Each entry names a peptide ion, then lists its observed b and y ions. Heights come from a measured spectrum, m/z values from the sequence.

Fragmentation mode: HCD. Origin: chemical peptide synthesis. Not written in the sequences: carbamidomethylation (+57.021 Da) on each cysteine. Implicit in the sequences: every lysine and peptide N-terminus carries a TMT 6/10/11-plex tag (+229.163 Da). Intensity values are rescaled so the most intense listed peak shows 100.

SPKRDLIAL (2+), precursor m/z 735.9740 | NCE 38
1155.725[8.0] b6
1154.746[13.0] y8
1042.641[1.0] b5
771.513[2.0] b3
700.435[4.0] y6
670.427[25.0] b8^2+
634.908[28.0] b7^2+
578.366[26.0] b6^2+
577.877[15.0] y8^2+
521.824[100.0] b5^2+
464.311[11.0] b4^2+
317.202[26.0] b1
203.139[2.0] y2
132.102[2.0] y1

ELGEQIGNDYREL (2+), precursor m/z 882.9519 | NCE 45
1293.607[2.0] y11
1185.595[4.0] b9
956.525[2.0] b7
899.504[4.0] b6
866.400[4.0] y7
786.419[34.0] b5
695.336[2.0] y5
658.361[50.0] b4
580.309[72.0] y4
529.318[31.0] b3
472.297[31.0] b2
417.246[8.0] y3
359.213[100.0] b1
132.102[3.0] y1

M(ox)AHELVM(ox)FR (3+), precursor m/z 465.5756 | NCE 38
810.418[19.0] y6
714.344[8.3] b4
681.375[35.7] y5
585.302[27.4] b3
568.291[40.5] y4
537.270[2.4] b7^2+
509.761[6.0] y8^2+
474.242[7.1] y7^2+
469.223[26.2] y3
463.752[4.8] b6^2+
448.243[46.4] b2
414.218[34.5] b5^2+
377.206[29.8] b1
357.676[100.0] b4^2+
322.187[31.0] y2
293.154[96.4] b3^2+
284.649[3.6] y4^2+
175.119[36.9] y1

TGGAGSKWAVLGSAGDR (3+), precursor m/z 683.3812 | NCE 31
1031.527[12.0] y10
937.512[100.0] b16^2+
879.999[5.0] b15^2+
859.463[27.0] y16^2+
851.488[10.0] b14^2+
845.448[14.0] y9
830.952[4.0] y15^2+
815.969[13.0] b13^2+
802.441[3.0] y14^2+
774.410[12.0] y8
772.453[11.0] b12^2+
766.923[5.0] y13^2+
743.943[33.0] b11^2+
738.412[3.0] y12^2+
694.896[4.0] y11^2+
687.401[44.0] b10^2+
675.342[14.0] y7
660.351[3.0] b6
637.867[37.0] b9^2+
602.348[23.0] b8^2+
573.319[3.0] b5
562.258[15.0] y6
516.298[3.0] b4
509.308[20.0] b7^2+
505.237[2.0] y5
445.261[2.0] b3
418.204[2.0] y4
388.239[2.0] b2
347.167[2.0] y3
331.218[9.0] b1
175.119[65.0] y1

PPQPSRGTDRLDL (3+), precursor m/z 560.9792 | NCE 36
789.410[40.0] y7
677.857[20.0] y12^2+
583.312[100.0] b9^2+
552.334[100.0] b3
516.314[60.0] y4
446.764[20.0] b6^2+
327.223[40.0] b1
247.129[20.0] y2

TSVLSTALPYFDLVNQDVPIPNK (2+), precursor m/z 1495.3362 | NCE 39
1524.815[3.0] b12
1262.719[3.0] b10
1253.705[2.0] y9
1139.662[2.0] y8
1002.603[40.0] b8
896.577[10.0] y6
889.519[43.0] b7
818.482[20.0] b6
797.508[37.0] y5
717.434[14.0] b5
700.456[3.0] y4
630.402[20.0] b4
587.371[100.0] y3
517.318[20.0] b3
490.319[5.0] y2
418.250[11.0] b2
376.276[15.0] y1
331.218[6.0] b1

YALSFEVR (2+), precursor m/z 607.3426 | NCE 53
821.452[1.0] y7
664.387[17.0] b4
577.355[29.0] b3
464.271[63.0] b2
403.230[2.0] y3
393.234[58.0] b1
274.187[63.0] y2
175.119[100.0] y1

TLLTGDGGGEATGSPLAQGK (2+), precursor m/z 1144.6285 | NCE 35
1855.960[7.0] b18
1844.955[7.0] y18
1731.871[11.0] y17
1727.901[12.0] b17
1656.864[10.0] b16
1630.823[15.0] y16
1458.775[52.0] y14
1446.727[29.0] b14
1401.754[12.0] y13
1359.695[13.0] b13
1344.732[8.0] y12
1302.674[21.0] b12
1201.626[25.0] b11
1158.668[22.0] y10
1130.589[31.0] b10
1087.631[29.0] y9
1001.547[14.0] b9
986.583[35.0] y8
944.525[9.0] b8
929.562[15.0] y7
887.504[13.0] b7
842.530[100.0] y6
830.482[99.0] b6
715.455[17.0] b5
658.434[34.0] b4
632.393[54.0] y4
561.356[55.0] y3
557.386[68.0] b3
444.302[86.0] b2
433.297[64.0] y2
376.276[62.0] y1
331.218[54.0] b1

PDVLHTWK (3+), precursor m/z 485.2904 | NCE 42
800.462[2.0] y4
663.403[15.0] y3
654.402[29.0] b4
562.355[25.0] y2
541.318[55.0] b3
446.758[1.0] b6^2+
442.250[100.0] b2
400.734[1.0] y4^2+
396.234[2.0] b5^2+
376.276[44.0] y1